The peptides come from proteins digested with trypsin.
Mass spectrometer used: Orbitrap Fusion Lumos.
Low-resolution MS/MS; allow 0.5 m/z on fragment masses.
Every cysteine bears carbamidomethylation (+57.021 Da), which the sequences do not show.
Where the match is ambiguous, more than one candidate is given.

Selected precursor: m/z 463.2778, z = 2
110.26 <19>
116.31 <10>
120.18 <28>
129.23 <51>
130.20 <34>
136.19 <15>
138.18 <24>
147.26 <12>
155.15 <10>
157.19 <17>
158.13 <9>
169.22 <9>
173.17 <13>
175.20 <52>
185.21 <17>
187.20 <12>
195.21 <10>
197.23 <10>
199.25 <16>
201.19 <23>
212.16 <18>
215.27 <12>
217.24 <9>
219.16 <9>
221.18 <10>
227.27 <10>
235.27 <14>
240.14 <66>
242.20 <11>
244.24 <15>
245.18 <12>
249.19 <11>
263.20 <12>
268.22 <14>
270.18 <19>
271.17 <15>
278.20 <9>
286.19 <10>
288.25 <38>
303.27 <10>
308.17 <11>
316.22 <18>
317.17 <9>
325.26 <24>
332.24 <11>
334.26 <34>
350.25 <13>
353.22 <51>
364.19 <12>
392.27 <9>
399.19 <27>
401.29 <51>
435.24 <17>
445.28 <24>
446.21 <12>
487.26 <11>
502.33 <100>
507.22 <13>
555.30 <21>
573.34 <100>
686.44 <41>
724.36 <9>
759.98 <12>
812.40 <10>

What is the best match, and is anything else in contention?
(-17.03)-QQLATLIR, 0.99

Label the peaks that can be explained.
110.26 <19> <?>
116.31 <10> <?>
120.18 <28> <?>
129.23 <51> <?>
130.20 <34> <?>
136.19 <15> <?>
138.18 <24> <?>
147.26 <12> <?>
155.15 <10> <?>
157.19 <17> <?>
158.13 <9> <?>
169.22 <9> <?>
173.17 <13> <?>
175.20 <52> <y1+>
185.21 <17> <?>
187.20 <12> <?>
195.21 <10> <?>
197.23 <10> <?>
199.25 <16> <?>
201.19 <23> <?>
212.16 <18> <a2+>
215.27 <12> <?>
217.24 <9> <?>
219.16 <9> <?>
221.18 <10> <?>
227.27 <10> <?>
235.27 <14> <?>
240.14 <66> <b2+>
242.20 <11> <?>
244.24 <15> <?>
245.18 <12> <?>
249.19 <11> <?>
263.20 <12> <?>
268.22 <14> <?>
270.18 <19> <y2-H2O+>
271.17 <15> <?>
278.20 <9> <?>
286.19 <10> <?>
288.25 <38> <y2+>
303.27 <10> <?>
308.17 <11> <?>
316.22 <18> <?>
317.17 <9> <?>
325.26 <24> <a3+>
332.24 <11> <?>
334.26 <34> <?>
350.25 <13> <?>
353.22 <51> <b3+>
364.19 <12> <?>
392.27 <9> <?>
399.19 <27> <?>
401.29 <51> <y3+>
435.24 <17> <?>
445.28 <24> <?>
446.21 <12> <?>
487.26 <11> <?>
502.33 <100> <y4+>
507.22 <13> <?>
555.30 <21> <?>
573.34 <100> <y5+>
686.44 <41> <y6+>
724.36 <9> <?>
759.98 <12> <?>
812.40 <10> <?>

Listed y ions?
y1, y2, y3, y4, y5 and y6.

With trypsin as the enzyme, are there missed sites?
None.